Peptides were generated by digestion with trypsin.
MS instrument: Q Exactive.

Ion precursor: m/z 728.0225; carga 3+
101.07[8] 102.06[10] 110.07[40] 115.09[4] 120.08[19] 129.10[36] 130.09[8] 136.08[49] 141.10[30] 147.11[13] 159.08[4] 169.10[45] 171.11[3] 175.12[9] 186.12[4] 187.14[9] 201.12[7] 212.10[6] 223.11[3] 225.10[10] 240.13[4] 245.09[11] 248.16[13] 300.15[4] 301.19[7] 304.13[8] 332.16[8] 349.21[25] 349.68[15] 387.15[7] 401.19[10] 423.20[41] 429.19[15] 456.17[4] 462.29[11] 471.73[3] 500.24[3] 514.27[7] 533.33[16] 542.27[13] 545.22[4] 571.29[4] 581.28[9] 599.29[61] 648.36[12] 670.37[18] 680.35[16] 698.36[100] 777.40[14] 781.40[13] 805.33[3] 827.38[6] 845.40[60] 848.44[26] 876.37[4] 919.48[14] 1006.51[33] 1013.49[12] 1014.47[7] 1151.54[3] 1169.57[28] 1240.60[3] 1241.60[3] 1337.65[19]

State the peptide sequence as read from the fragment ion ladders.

The precursor at m/z 728.0225, charge 3+, has a neutral mass of 2181.046 Da.

y series, C-terminal residue first, counted from water plus a proton (19.018):
y1 147.11: +128.09 = K
y2 248.16: +101.05 = T
y3 349.21: +101.05 = T
y4 462.29: +113.08 = L/I
y5 533.33: +71.04 = A
y6 648.36: +115.03 = D
y7 777.40: +129.04 = E
y8 848.44: +71.04 = A
y9 919.48: +71.04 = A
y10 1006.51: +87.03 = S
y11 1169.57: +163.06 = Y
y12 1240.60: +71.03 = A
y13 1337.65: +97.05 = P
From the end of the y ladder to the whole peptide (MH+): 844.40 = a gap (residues unknown)

b ions, from the N-terminus, starting at a proton (1.007):
b2 225.10: +224.09 = tentatively H + S, order unknown
b4 429.19: +204.09 = tentatively F + G, order unknown
b5 542.27: +113.08 = L/I
b6 599.29: +57.02 = G
b7 698.36: +99.07 = V
b8 845.40: +147.04 = M(+15.99)
b10 1013.49: +168.09 = tentatively A + P, order unknown

That gives <224.09><204.09>LGVM[Oxidation]PAYSAAEDALTTK; these steps do not settle the rest. L = Leu or Ile.

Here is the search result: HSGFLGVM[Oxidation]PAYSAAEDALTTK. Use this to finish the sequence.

224.09 = HS (calculated 224.091)
204.09 = GF (calculated 204.090)
Calculated mass 2181.041 Da; observed 2181.046 Da.

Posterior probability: 99%
Labelled peaks: 102.06 (immonium E); 110.07 (immonium H); 120.08 (immonium F); 129.10 (y1-H2O); 130.09 (y1-NH3); 136.08 (immonium Y); 141.10 (internal PA-CO); 147.11 (y1); 159.08 (internal SA); 169.10 (internal PA); 171.11 (internal LG); 225.10 (b2); 245.09 (internal M[Oxidation]P); 248.16 (y2); 300.15 (b6^2); 304.13 (internal GVM[Oxidation]); 332.16 (internal PAY); 349.21 (y3); 349.68 (b7^2); 387.15 (internal AAED); 401.19 (internal GVM[Oxidation]P); 423.20 (b8^2); 429.19 (b4); 462.29 (y4); 471.73 (b9^2); 514.27 (a5); 533.33 (y5); 542.27 (b5); 581.28 (b6-H2O); 599.29 (b6); 648.36 (y6); 670.37 (a7); 680.35 (b7-H2O); 698.36 (b7); 777.40 (y7); 781.40 (b8-CH4SO); 827.38 (b8-H2O); 845.40 (b8); 848.44 (y8); 919.48 (y9); 1006.51 (y10); 1013.49 (b10); 1014.47 (y20-NH3^2); 1169.57 (y11); 1240.60 (y12); 1241.60 (y12+i); 1337.65 (y13)